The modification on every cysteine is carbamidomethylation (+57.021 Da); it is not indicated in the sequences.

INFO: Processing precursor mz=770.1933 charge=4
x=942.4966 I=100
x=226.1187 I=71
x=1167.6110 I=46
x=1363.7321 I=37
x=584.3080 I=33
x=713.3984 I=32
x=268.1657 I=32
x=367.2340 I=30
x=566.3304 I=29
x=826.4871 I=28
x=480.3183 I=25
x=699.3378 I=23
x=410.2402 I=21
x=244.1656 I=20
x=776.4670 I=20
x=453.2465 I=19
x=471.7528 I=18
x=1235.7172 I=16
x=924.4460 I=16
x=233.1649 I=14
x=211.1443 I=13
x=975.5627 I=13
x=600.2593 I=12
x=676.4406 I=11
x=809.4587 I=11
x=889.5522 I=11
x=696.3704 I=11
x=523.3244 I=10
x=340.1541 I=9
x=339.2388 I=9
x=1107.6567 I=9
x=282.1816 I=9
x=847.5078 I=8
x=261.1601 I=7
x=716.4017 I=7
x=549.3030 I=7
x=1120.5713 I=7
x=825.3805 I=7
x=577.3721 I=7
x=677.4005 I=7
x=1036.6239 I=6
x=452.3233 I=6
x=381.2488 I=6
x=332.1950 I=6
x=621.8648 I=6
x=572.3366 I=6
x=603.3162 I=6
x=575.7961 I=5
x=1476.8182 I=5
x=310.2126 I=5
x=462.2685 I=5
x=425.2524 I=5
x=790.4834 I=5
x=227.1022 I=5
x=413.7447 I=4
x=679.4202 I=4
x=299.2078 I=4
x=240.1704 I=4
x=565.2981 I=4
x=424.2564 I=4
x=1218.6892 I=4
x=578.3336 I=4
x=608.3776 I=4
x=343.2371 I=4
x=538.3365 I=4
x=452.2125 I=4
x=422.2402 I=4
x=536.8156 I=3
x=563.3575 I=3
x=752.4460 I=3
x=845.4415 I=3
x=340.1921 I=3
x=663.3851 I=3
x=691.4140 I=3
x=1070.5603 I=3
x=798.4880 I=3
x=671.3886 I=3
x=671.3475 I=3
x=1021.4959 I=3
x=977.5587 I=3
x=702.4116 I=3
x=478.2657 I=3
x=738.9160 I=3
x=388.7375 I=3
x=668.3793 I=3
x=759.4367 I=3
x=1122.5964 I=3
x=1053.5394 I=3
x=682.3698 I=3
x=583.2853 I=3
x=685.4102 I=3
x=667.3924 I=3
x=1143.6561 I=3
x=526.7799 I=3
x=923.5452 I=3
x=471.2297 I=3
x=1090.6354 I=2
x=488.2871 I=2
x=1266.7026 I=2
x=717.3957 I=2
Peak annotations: [(244.1656, "y2"), (343.2371, "y3"), (603.3162, "y5"), (716.4017, "y6"), (845.4415, "y7"), (942.4966, "y8"), (471.7528, "y8^2"), (1070.5603, "y9"), (1167.6110, "y10"), (584.3080, "y10^2"), (1363.7321, "y12"), (682.3698, "y12^2"), (1476.8182, "y13"), (738.9160, "y13^2"), (261.1601, "b2"), (713.3984, "b6"), (826.4871, "b7"), (923.5452, "b8"), (1036.6239, "b9"), (1107.6567, "b10"), (1235.7172, "b11"), (1053.5394, "y9-NH3"), (526.7799, "y9-H2O^2"), (575.7961, "y10-NH3^2"), (583.2853, "b5-NH3"), (696.3704, "b6-NH3"), (809.4587, "b7-NH3"), (1090.6354, "b10-NH3"), (1218.6892, "b11-NH3"), (233.1649, "a2"), (798.4880, "a7"), (211.1443, "int(LP)"), (226.1187, "int(PQ)"), (227.1022, "int(PE)"), (268.1657, "int(PAV)"), (282.1816, "int(PLA)"), (310.2126, "int(VLP)"), (367.2340, "int(PAVV)"), (410.2402, "int(PLAQ)"), (422.2402, "int(PVPQ)"), (452.2125, "int(PQPE)"), (453.2465, "int(LPQN)"), (471.2297, "int(PEIM)"), (480.3183, "int(PAVVL)"), (565.2981, "int(PQPEI)"), (566.3304, "int(PQNIL)"), (577.3721, "int(PAVVLP)"), (578.3336, "int(PLAQPA)"), (663.3851, "int(PQNILP)"), (699.3378, "int(PEIMEV)")]
Proposed sequence: FLPQNILPLAQPAVVLPVPQPEIMEVPK [99%]
PTMs: none
Formula: C146H237N33O37S
Calculated mass: 3076.7399 Da
Backbone bonds with an ion: 17 of 27
Organism: Homo sapiens
Precursor neutral mass: 3076.744 Da
Order not fixed by the main ion series: F1-L2, P3-I6, P12-V15, P17-V18, M24-E25, P27-K28

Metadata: Derived from Homo sapiens. Sample conditions: material: breast milk. Method used for fragmentation: HCD.